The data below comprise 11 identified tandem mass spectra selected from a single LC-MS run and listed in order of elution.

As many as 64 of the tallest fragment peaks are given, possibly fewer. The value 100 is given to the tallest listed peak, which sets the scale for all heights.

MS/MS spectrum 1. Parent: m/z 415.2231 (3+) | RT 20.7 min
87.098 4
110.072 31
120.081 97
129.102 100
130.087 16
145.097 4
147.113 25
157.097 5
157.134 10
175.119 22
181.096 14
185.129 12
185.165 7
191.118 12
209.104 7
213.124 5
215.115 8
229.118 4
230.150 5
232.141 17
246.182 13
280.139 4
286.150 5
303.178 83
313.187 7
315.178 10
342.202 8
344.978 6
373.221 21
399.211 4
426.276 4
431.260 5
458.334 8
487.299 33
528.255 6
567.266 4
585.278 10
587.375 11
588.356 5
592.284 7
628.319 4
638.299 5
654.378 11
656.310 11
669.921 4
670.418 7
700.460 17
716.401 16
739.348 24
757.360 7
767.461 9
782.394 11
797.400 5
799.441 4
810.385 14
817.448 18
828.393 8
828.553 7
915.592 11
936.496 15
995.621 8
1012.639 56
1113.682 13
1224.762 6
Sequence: FAAHTGATAIAGR (99%)
Mass error: +0.4 ppm
Organism: Candida albicans
Residues whose order the peaks leave open: F1-H4
Peak assignments:
87.098 4 n/a
110.072 31 Imm-H
120.081 97 Imm-F
129.102 100 n/a
130.087 16 n/a
145.097 4 n/a
147.113 25 n/a
157.097 5 n/a
157.134 10 int AI-CO
175.119 22 y1
181.096 14 n/a
185.129 12 int AI
185.165 7 n/a
191.118 12 a2
209.104 7 int AH
213.124 5 n/a
215.115 8 y2-NH3
229.118 4 n/a
230.150 5 n/a
232.141 17 y2
246.182 13 n/a
280.139 4 int AAH
286.150 5 y3-NH3
303.178 83 y3
313.187 7 int AIAG
315.178 10 n/a
342.202 8 n/a
344.978 6 n/a
373.221 21 n/a
399.211 4 n/a
426.276 4 n/a
431.260 5 n/a
458.334 8 n/a
487.299 33 y5
528.255 6 b5
567.266 4 b6-H2O
585.278 10 b6
587.375 11 n/a
588.356 5 y6
592.284 7 n/a
628.319 4 a7
638.299 5 b7-H2O
654.378 11 n/a
656.310 11 b7
669.921 4 n/a
670.418 7 n/a
700.460 17 n/a
716.401 16 y8
739.348 24 b8-H2O
757.360 7 b8
767.461 9 n/a
782.394 11 n/a
797.400 5 n/a
799.441 4 y9-H2O
810.385 14 b9-H2O
817.448 18 y9
828.393 8 b9
828.553 7 n/a
915.592 11 n/a
936.496 15 y10-H2O
995.621 8 n/a
1012.639 56 n/a
1113.682 13 n/a
1224.762 6 n/a

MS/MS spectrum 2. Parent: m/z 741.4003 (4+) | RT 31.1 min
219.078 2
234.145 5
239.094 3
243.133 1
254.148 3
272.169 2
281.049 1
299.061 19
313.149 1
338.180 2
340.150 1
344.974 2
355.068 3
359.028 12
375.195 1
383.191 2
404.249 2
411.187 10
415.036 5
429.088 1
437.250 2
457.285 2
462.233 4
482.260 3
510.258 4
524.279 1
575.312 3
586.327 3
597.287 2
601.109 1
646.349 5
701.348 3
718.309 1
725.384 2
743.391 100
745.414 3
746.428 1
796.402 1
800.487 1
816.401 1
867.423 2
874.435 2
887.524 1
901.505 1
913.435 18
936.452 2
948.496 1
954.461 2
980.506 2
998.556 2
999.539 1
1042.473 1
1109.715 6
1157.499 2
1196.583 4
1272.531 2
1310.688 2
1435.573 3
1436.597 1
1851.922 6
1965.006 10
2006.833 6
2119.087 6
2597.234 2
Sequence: LSHVSTGGGASLELLEGKDLPGVVALSNKN (99%)
Mass error: -1.7 ppm
Organism: Candida albicans
Residues whose order the peaks leave open: L1-H3, T6-G9, L12-E13, L14-D19, N28-N30
Peak assignments:
219.078 2 n/a
234.145 5 n/a
239.094 3 n/a
243.133 1 n/a
254.148 3 n/a
272.169 2 n/a
281.049 1 n/a
299.061 19 n/a
313.149 1 n/a
338.180 2 b3
340.150 1 n/a
344.974 2 n/a
355.068 3 n/a
359.028 12 n/a
375.195 1 y3
383.191 2 n/a
404.249 2 n/a
411.187 10 n/a
415.036 5 n/a
429.088 1 n/a
437.250 2 b4
457.285 2 n/a
462.233 4 y4
482.260 3 n/a
510.258 4 n/a
524.279 1 b5
575.312 3 y5
586.327 3 n/a
597.287 2 n/a
601.109 1 n/a
646.349 5 y6
701.348 3 n/a
718.309 1 n/a
725.384 2 n/a
743.391 100 n/a
745.414 3 y7
746.428 1 n/a
796.402 1 b9
800.487 1 n/a
816.401 1 n/a
867.423 2 b10
874.435 2 n/a
887.524 1 n/a
901.505 1 y9
913.435 18 n/a
936.452 2 b11-H2O
948.496 1 n/a
954.461 2 b11
980.506 2 n/a
998.556 2 y10
999.539 1 n/a
1042.473 1 n/a
1109.715 6 n/a
1157.499 2 n/a
1196.583 4 b13
1272.531 2 n/a
1310.688 2 n/a
1435.573 3 n/a
1436.597 1 n/a
1851.922 6 b19
1965.006 10 b20
2006.833 6 n/a
2119.087 6 b22
2597.234 2 n/a

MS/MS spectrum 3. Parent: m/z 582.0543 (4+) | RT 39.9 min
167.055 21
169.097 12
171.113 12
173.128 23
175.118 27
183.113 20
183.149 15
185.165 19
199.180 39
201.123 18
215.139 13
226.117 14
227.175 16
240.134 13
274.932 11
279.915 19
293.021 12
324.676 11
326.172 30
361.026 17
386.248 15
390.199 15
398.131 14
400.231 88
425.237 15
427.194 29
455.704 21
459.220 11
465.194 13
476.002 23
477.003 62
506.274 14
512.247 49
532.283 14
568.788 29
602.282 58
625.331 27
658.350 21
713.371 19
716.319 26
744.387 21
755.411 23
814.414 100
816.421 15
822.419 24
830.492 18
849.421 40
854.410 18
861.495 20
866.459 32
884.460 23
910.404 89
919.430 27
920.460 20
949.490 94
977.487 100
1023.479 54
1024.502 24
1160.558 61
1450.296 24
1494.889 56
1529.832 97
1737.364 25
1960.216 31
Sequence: GALGRTSGNYVIIIGHNPDENK (90%)
Mass error: +0.3 ppm
Organism: Candida albicans
Residues whose order the peaks leave open: G1-N9, P18-D19, E20-K22
Peak assignments:
167.055 21 n/a
169.097 12 n/a
171.113 12 n/a
173.128 23 n/a
175.118 27 n/a
183.113 20 n/a
183.149 15 n/a
185.165 19 n/a
199.180 39 n/a
201.123 18 n/a
215.139 13 n/a
226.117 14 n/a
227.175 16 n/a
240.134 13 n/a
274.932 11 n/a
279.915 19 n/a
293.021 12 n/a
324.676 11 n/a
326.172 30 n/a
361.026 17 n/a
386.248 15 n/a
390.199 15 y3
398.131 14 n/a
400.231 88 n/a
425.237 15 n/a
427.194 29 y7^2
455.704 21 y8^2
459.220 11 n/a
465.194 13 n/a
476.002 23 n/a
477.003 62 n/a
506.274 14 n/a
512.247 49 y9^2
532.283 14 n/a
568.788 29 y10^2
602.282 58 y5
625.331 27 y11^2
658.350 21 n/a
713.371 19 n/a
716.319 26 y6
744.387 21 n/a
755.411 23 n/a
814.414 100 b9
816.421 15 n/a
822.419 24 n/a
830.492 18 n/a
849.421 40 n/a
854.410 18 n/a
861.495 20 n/a
866.459 32 n/a
884.460 23 n/a
910.404 89 y8
919.430 27 n/a
920.460 20 n/a
949.490 94 a10
977.487 100 b10
1023.479 54 y9
1024.502 24 b20-NH3^2
1160.558 61 n/a
1450.296 24 n/a
1494.889 56 n/a
1529.832 97 n/a
1737.364 25 n/a
1960.216 31 n/a

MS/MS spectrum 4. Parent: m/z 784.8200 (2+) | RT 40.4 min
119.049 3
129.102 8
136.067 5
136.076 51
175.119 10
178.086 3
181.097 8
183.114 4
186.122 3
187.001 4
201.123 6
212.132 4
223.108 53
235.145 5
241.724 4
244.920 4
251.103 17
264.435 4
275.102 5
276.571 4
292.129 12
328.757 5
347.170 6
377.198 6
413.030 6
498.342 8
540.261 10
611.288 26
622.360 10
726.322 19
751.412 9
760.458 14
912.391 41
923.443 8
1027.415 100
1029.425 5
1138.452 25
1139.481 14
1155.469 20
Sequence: SYYQDGEDAYAMR (99%)
Mass error: +0.3 ppm
Organism: Candida albicans
Residues whose order the peaks leave open: S1-Y2, G6-E7, A11-M12
Peak assignments:
119.049 3 n/a
129.102 8 n/a
136.067 5 n/a
136.076 51 Imm-Y
175.119 10 y1
178.086 3 n/a
181.097 8 n/a
183.114 4 n/a
186.122 3 n/a
187.001 4 n/a
201.123 6 n/a
212.132 4 n/a
223.108 53 a2
235.145 5 n/a
241.724 4 n/a
244.920 4 n/a
251.103 17 b2
264.435 4 n/a
275.102 5 n/a
276.571 4 n/a
292.129 12 int YQ
328.757 5 n/a
347.170 6 n/a
377.198 6 y3
413.030 6 n/a
498.342 8 n/a
540.261 10 y4
611.288 26 y5
622.360 10 n/a
726.322 19 y6
751.412 9 n/a
760.458 14 n/a
912.391 41 y8
923.443 8 n/a
1027.415 100 y9
1029.425 5 n/a
1138.452 25 y10-NH3
1139.481 14 n/a
1155.469 20 y10

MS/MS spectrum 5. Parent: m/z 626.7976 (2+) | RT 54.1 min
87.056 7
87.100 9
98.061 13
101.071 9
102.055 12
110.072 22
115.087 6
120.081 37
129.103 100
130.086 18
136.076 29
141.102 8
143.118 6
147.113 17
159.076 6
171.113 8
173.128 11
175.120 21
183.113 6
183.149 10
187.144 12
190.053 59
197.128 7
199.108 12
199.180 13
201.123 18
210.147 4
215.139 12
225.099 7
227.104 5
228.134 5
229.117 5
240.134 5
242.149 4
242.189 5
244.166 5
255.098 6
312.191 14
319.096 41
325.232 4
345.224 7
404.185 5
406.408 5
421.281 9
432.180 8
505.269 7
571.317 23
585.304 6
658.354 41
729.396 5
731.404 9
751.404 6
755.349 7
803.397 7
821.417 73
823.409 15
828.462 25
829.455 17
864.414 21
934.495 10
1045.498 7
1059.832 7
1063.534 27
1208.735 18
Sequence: (+42.01)-M(+15.99)ELYSPEGLR (99%)
Mass error: +0.1 ppm
Organism: Candida albicans
Residues whose order the peaks leave open: P6-E7, G8-L9
Peak assignments:
87.056 7 n/a
87.100 9 n/a
98.061 13 n/a
101.071 9 n/a
102.055 12 Imm-E
110.072 22 n/a
115.087 6 n/a
120.081 37 n/a
129.103 100 n/a
130.086 18 n/a
136.076 29 Imm-Y
141.102 8 n/a
143.118 6 n/a
147.113 17 n/a
159.076 6 n/a
171.113 8 n/a
173.128 11 n/a
175.120 21 y1
183.113 6 n/a
183.149 10 n/a
187.144 12 n/a
190.053 59 b1
197.128 7 n/a
199.108 12 n/a
199.180 13 n/a
201.123 18 n/a
210.147 4 n/a
215.139 12 n/a
225.099 7 n/a
227.104 5 n/a
228.134 5 n/a
229.117 5 n/a
240.134 5 n/a
242.149 4 n/a
242.189 5 n/a
244.166 5 n/a
255.098 6 b2-CH4SO
312.191 14 n/a
319.096 41 b2
325.232 4 n/a
345.224 7 y3
404.185 5 a3
406.408 5 n/a
421.281 9 n/a
432.180 8 b3
505.269 7 n/a
571.317 23 y5
585.304 6 n/a
658.354 41 y6
729.396 5 n/a
731.404 9 n/a
751.404 6 n/a
755.349 7 n/a
803.397 7 y7-H2O
821.417 73 y7
823.409 15 n/a
828.462 25 n/a
829.455 17 n/a
864.414 21 n/a
934.495 10 y8
1045.498 7 n/a
1059.832 7 n/a
1063.534 27 y9
1208.735 18 n/a

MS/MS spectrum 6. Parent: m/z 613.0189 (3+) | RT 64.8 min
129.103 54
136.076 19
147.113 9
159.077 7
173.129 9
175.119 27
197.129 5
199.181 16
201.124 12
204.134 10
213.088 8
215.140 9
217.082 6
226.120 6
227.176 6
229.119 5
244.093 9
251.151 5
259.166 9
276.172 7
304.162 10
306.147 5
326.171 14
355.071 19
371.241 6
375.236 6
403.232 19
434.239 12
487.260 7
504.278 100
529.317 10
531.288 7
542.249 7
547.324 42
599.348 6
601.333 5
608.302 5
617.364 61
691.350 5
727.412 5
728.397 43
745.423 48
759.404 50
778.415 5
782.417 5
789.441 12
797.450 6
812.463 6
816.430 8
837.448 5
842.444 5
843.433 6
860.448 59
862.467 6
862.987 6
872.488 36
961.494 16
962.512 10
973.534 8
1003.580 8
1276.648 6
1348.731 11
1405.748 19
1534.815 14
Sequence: ILELDHLTITGNVTIGK (90%)
Mass error: -0.4 ppm
Organism: Candida albicans
Residues whose order the peaks leave open: E3-L7, T8-I9, T10-N12, V13-I15
Peak assignments:
129.103 54 y1-H2O
136.076 19 n/a
147.113 9 y1
159.077 7 n/a
173.129 9 n/a
175.119 27 n/a
197.129 5 n/a
199.181 16 a2
201.124 12 y4-NH3^2
204.134 10 y2
213.088 8 n/a
215.140 9 n/a
217.082 6 n/a
226.120 6 n/a
227.176 6 b2
229.119 5 n/a
244.093 9 n/a
251.151 5 n/a
259.166 9 y5^2
276.172 7 n/a
304.162 10 n/a
306.147 5 n/a
326.171 14 n/a
355.071 19 n/a
371.241 6 n/a
375.236 6 n/a
403.232 19 n/a
434.239 12 n/a
487.260 7 n/a
504.278 100 n/a
529.317 10 n/a
531.288 7 n/a
542.249 7 n/a
547.324 42 n/a
599.348 6 n/a
601.333 5 n/a
608.302 5 n/a
617.364 61 n/a
691.350 5 n/a
727.412 5 n/a
728.397 43 n/a
745.423 48 n/a
759.404 50 n/a
778.415 5 n/a
782.417 5 n/a
789.441 12 y8
797.450 6 n/a
812.463 6 n/a
816.430 8 n/a
837.448 5 b16-NH3^2
842.444 5 n/a
843.433 6 n/a
860.448 59 n/a
862.467 6 y16^2
862.987 6 n/a
872.488 36 n/a
961.494 16 n/a
962.512 10 n/a
973.534 8 n/a
1003.580 8 y10
1276.648 6 n/a
1348.731 11 n/a
1405.748 19 n/a
1534.815 14 n/a
Further peaks fit a co-eluting peptide: TGFKIPDLTDQLTVER (3+), giving b2 (159.077); y1 (175.119); y2 (304.162); b3 (306.147); y3 (403.232); b4 (434.239); y4 (504.278); b5 (547.324); y5 (617.364); y6 (745.423); b7 (759.404); y7 (860.448); b8 (872.488); y8 (961.494); b9 (973.534)

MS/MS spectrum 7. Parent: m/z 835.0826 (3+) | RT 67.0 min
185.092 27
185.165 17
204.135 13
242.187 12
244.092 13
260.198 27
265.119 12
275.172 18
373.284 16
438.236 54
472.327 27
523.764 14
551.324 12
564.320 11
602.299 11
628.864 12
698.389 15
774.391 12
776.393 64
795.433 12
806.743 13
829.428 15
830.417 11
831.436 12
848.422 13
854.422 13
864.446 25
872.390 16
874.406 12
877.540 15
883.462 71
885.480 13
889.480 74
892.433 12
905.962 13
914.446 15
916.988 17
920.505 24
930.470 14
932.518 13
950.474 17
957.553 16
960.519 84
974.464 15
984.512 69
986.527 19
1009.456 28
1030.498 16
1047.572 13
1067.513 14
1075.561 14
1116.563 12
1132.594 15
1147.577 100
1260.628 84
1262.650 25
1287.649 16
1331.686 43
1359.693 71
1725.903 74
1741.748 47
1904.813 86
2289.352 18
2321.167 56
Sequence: SPSGDESSKWGEHEIDYILILK (90%)
Mass error: -0.7 ppm
Organism: Candida albicans
Residues whose order the peaks leave open: S1-P2, G4-E12, H13-I15, L21-K22
Peak assignments:
185.092 27 b2
185.165 17 n/a
204.135 13 n/a
242.187 12 y2-H2O
244.092 13 n/a
260.198 27 y2
265.119 12 n/a
275.172 18 n/a
373.284 16 y3
438.236 54 n/a
472.327 27 n/a
523.764 14 n/a
551.324 12 y9-H2O^2
564.320 11 n/a
602.299 11 n/a
628.864 12 y10^2
698.389 15 n/a
774.391 12 n/a
776.393 64 n/a
795.433 12 n/a
806.743 13 n/a
829.428 15 n/a
830.417 11 n/a
831.436 12 n/a
848.422 13 n/a
854.422 13 n/a
864.446 25 n/a
872.390 16 n/a
874.406 12 n/a
877.540 15 y7
883.462 71 n/a
885.480 13 n/a
889.480 74 n/a
892.433 12 n/a
905.962 13 n/a
914.446 15 n/a
916.988 17 n/a
920.505 24 n/a
930.470 14 n/a
932.518 13 n/a
950.474 17 n/a
957.553 16 n/a
960.519 84 n/a
974.464 15 n/a
984.512 69 n/a
986.527 19 n/a
1009.456 28 b18^2
1030.498 16 n/a
1047.572 13 n/a
1067.513 14 n/a
1075.561 14 n/a
1116.563 12 y19^2
1132.594 15 n/a
1147.577 100 n/a
1260.628 84 n/a
1262.650 25 n/a
1287.649 16 n/a
1331.686 43 n/a
1359.693 71 n/a
1725.903 74 n/a
1741.748 47 b16
1904.813 86 b17
2289.352 18 n/a
2321.167 56 n/a

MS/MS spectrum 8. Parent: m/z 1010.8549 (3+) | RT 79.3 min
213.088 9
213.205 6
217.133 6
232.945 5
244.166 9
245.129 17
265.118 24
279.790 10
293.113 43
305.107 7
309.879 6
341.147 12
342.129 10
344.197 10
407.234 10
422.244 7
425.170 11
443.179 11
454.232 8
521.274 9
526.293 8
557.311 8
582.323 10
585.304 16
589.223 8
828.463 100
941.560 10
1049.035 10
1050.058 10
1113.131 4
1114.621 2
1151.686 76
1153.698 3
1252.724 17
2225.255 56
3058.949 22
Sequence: YEAPDETPFFPDQLKTPILPPINYPK (90%)
Mass error: +0.1 ppm
Organism: Candida albicans
Residues whose order the peaks leave open: Y1-E2, A3-T7, P8-K15, P17-I18, P20-I22, P25-K26
Peak assignments:
213.088 9 int PD
213.205 6 n/a
217.133 6 int PF-CO
232.945 5 n/a
244.166 9 y2
245.129 17 int PF
265.118 24 a2
279.790 10 n/a
293.113 43 b2
305.107 7 n/a
309.879 6 n/a
341.147 12 int PDQ
342.129 10 int PDE
344.197 10 n/a
407.234 10 y3
422.244 7 int PPIN
425.170 11 n/a
443.179 11 int PDET
454.232 8 int PDQL
521.274 9 y4
526.293 8 n/a
557.311 8 n/a
582.323 10 int PDQLK
585.304 16 int PPINY
589.223 8 n/a
828.463 100 y7
941.560 10 y8
1049.035 10 n/a
1050.058 10 n/a
1113.131 4 y19^2
1114.621 2 n/a
1151.686 76 y10
1153.698 3 n/a
1252.724 17 y11
2225.255 56 y19
3058.949 22 n/a

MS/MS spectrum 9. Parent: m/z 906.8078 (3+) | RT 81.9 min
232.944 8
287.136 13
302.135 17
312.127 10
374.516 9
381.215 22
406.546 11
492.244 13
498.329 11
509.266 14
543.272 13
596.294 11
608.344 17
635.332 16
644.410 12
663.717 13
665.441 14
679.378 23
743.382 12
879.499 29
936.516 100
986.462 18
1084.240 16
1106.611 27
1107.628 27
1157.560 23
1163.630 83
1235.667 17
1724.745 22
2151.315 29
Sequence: TAELEAGQWVAISGAAGGLGSLAVQYAK (90%)
Mass error: -0.3 ppm
Organism: Candida albicans
Residues whose order the peaks leave open: T1-E3, L4-W9, V10-A16, G18-L19, S21-L22, Y26-K28
Peak assignments:
232.944 8 n/a
287.136 13 int SGAA
302.135 17 b3
312.127 10 n/a
374.516 9 n/a
381.215 22 y3
406.546 11 n/a
492.244 13 y4-NH3
498.329 11 n/a
509.266 14 y4
543.272 13 n/a
596.294 11 n/a
608.344 17 y5
635.332 16 n/a
644.410 12 n/a
663.717 13 n/a
665.441 14 n/a
679.378 23 y6
743.382 12 n/a
879.499 29 y8
936.516 100 y9
986.462 18 b9
1084.240 16 n/a
1106.611 27 y11
1107.628 27 n/a
1157.560 23 n/a
1163.630 83 y12
1235.667 17 n/a
1724.745 22 n/a
2151.315 29 n/a

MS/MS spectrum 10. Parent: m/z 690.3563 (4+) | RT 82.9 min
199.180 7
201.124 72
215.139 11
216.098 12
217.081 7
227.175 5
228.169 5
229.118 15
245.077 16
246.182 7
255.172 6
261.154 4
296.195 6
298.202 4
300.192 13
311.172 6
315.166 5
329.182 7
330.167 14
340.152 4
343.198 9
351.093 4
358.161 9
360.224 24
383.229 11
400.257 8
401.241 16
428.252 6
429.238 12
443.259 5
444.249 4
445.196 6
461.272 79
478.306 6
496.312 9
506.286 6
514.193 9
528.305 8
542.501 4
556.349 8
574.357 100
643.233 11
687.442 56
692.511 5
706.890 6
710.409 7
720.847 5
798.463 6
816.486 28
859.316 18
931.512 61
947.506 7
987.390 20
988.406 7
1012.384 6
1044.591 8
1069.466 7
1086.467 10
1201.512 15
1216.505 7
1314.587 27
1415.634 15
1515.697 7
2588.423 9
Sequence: SIVTLDVKPWDDETDLDELLTNVK (90%)
Mass error: +0.0 ppm
Organism: Candida albicans
Residues whose order the peaks leave open: S1-I2, L5-D15, V23-K24
Peak assignments:
199.180 7 int LL-CO
201.124 72 b2
215.139 11 int TL
216.098 12 int TN
217.081 7 int TD
227.175 5 int LL
228.169 5 y2-H2O
229.118 15 int LD
245.077 16 int DE
246.182 7 y2
255.172 6 n/a
261.154 4 n/a
296.195 6 n/a
298.202 4 n/a
300.192 13 b3
311.172 6 int LTN-H2O
315.166 5 int TNV
329.182 7 int LTN
330.167 14 int TLD
340.152 4 int LDE-H2O
343.198 9 y3-NH3
351.093 4 n/a
358.161 9 int LDE
360.224 24 y3
383.229 11 b4-H2O
400.257 8 n/a
401.241 16 b4
428.252 6 int LTNV
429.238 12 int VTLD
443.259 5 y4-H2O
444.249 4 y4-NH3
445.196 6 int TDLD
461.272 79 y4
478.306 6 n/a
496.312 9 b5-H2O
506.286 6 n/a
514.193 9 int PWDD
528.305 8 n/a
542.501 4 n/a
556.349 8 y5-H2O
574.357 100 y5
643.233 11 int PWDDE
687.442 56 y6
692.511 5 n/a
706.890 6 n/a
710.409 7 b7-H2O
720.847 5 n/a
798.463 6 n/a
816.486 28 y7
859.316 18 n/a
931.512 61 y8
947.506 7 n/a
987.390 20 n/a
988.406 7 n/a
1012.384 6 n/a
1044.591 8 y9
1069.466 7 n/a
1086.467 10 n/a
1201.512 15 n/a
1216.505 7 n/a
1314.587 27 n/a
1415.634 15 n/a
1515.697 7 n/a
2588.423 9 n/a

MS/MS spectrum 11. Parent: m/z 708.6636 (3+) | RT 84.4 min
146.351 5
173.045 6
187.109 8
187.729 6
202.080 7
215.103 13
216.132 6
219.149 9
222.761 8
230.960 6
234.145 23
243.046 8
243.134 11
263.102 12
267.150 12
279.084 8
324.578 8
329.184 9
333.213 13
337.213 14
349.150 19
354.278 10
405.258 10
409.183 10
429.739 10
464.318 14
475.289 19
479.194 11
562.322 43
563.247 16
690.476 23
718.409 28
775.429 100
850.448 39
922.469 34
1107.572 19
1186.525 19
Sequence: VDSNFFVDFMM(+15.99)GGVSAAVSK (90%)
Mass error: -0.7 ppm
Organism: Candida albicans
Residues whose order the peaks leave open: V1-D2, S3-F5, F6-M10, G13-V14, S19-K20
Peak assignments:
146.351 5 n/a
173.045 6 n/a
187.109 8 a2
187.729 6 n/a
202.080 7 n/a
215.103 13 b2
216.132 6 y2-H2O
219.149 9 n/a
222.761 8 n/a
230.960 6 n/a
234.145 23 y2
243.046 8 n/a
243.134 11 n/a
263.102 12 int DF
267.150 12 n/a
279.084 8 int MM(+15.99)
324.578 8 n/a
329.184 9 int VSAA
333.213 13 y3
337.213 14 n/a
349.150 19 int SNF
354.278 10 n/a
405.258 10 n/a
409.183 10 n/a
429.739 10 n/a
464.318 14 n/a
475.289 19 y5
479.194 11 n/a
562.322 43 y6
563.247 16 b5
690.476 23 n/a
718.409 28 y8
775.429 100 y9
850.448 39 n/a
922.469 34 y10
1107.572 19 n/a
1186.525 19 n/a

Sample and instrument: The sample under study is from Candida albicans. Sample details: strain: T0; genotype: wild type; material: cells; medium: YPD; time: exponential phase (OD 1.0-1.5). The digest was prepared with trypsin. The instrument was Q Exactive.